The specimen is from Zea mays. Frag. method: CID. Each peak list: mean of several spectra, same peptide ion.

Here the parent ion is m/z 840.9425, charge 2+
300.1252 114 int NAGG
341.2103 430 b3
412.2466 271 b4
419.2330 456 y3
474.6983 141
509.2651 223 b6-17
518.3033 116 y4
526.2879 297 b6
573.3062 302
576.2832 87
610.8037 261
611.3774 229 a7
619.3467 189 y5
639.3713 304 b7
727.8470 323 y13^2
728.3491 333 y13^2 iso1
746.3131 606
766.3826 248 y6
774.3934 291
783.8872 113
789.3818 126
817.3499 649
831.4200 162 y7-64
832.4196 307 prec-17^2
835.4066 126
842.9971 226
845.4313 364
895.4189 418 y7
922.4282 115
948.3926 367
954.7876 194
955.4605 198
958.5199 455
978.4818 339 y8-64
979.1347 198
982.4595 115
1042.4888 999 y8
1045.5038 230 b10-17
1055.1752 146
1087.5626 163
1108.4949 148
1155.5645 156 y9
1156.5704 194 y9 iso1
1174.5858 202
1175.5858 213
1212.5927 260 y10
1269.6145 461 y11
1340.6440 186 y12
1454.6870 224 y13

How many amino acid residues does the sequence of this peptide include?
Length: 15 residues.

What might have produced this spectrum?
LINAGGIFEM(ox)TVFPR
Reliability: confident

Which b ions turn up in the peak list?
b3, b4, b6 and b7.